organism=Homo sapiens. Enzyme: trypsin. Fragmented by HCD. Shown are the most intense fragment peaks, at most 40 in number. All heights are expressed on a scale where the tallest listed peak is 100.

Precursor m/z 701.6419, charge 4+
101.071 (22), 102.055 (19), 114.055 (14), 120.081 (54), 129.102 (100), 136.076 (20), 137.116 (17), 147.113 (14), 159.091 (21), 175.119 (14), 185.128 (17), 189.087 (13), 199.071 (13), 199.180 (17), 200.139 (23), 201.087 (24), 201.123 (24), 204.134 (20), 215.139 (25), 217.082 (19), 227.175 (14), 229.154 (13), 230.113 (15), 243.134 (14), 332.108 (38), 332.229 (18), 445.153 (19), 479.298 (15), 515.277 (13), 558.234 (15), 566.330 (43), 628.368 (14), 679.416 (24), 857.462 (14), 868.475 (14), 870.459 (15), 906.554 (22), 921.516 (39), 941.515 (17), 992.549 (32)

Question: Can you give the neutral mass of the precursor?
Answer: Take the m/z, subtract 1.00728, multiply what remains by 4, and you get 2802.538 Da.

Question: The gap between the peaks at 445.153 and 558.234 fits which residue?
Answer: The gap equals 113.081 and corresponds to leucine or isoleucine (L/I), which has a residue mass of 113.084.

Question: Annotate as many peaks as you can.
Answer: 147.113 is y1, 204.134 is y2, 332.229 is y3, 479.298 is y4, 566.330 is y5, 679.416 is y6, 921.516 is y9, 992.549 is y10, 868.475 is y25^3, 114.055 is b1, 201.087 is b2, 445.153 is b4, 558.234 is b5, 870.459 is b8, 129.102 is y1-H2O, 185.128 is internal-IA, 189.087 is internal-SE-CO, 199.071 is internal-SE-H2O, 200.139 is internal-AK, 201.123 is internal-LS, 215.139 is internal-TL, 217.082 is internal-SE, 230.113 is internal-TQ, 332.108 is internal-SED, 101.071 is imm. Q, 102.055 is imm. E, 120.081 is imm. F

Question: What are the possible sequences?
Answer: (ac)-ASEDIAKLAETLAKTQVAGGQLSFKGK
Estimated probability: 99%

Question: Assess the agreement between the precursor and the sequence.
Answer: theoretical_mz=701.6355; error=+9.2 ppm.

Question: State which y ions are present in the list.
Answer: y1, y2, y3, y4, y5, y6, y9, y10 and y25.